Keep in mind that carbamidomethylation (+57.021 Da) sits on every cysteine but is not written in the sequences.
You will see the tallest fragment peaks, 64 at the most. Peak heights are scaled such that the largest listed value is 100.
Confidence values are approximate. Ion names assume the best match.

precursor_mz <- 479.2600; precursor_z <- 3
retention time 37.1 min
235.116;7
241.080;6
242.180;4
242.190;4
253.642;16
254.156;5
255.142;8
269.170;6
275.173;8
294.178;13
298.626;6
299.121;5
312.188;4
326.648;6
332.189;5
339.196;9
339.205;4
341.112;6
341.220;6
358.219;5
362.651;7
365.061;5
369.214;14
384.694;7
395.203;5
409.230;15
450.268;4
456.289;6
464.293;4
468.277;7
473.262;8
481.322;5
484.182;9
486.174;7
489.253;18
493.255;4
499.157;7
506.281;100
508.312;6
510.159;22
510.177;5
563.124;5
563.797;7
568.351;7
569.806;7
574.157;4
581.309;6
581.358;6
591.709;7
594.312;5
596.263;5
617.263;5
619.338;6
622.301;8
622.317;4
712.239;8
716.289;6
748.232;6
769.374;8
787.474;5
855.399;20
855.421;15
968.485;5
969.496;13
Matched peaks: 235.12 internal-PH, 253.64 y_4^2, 255.14 y_2-NH3, 294.18 b_3-H2O, 312.19 b_3, 369.21 b_4, 384.69 y_6^2, 409.23 y_3, 450.27 b_5-H2O, 468.28 b_5, 473.26 parent-H2O^3, 489.25 y_4-NH3, 506.28 y_4, 581.36 b_6, 619.34 y_11^2, 622.32 b_12-H2O^2, 855.42 y_7, 968.49 y_8
Proposed peptide: TPLGVISFDPHPR (prob. 99%)
Theoretical neutral mass: 1434.7619 Da
Precursor mass error: -2.6 ppm
Intensity explained: 46%
Cleavages seen: 8 of 12
Species: Caulobacter vibrioides
Precursor neutral mass: 1434.758 Da
Residues the ladder does not order: T1-P2, F8-D9, H11-R13

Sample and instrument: The sample was taken from Caulobacter vibrioides NA1000. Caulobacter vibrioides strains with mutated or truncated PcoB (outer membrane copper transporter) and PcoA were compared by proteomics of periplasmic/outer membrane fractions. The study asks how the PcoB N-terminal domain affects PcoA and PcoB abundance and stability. The proteins had been digested by trypsin. Source instrument: timsTOF Pro.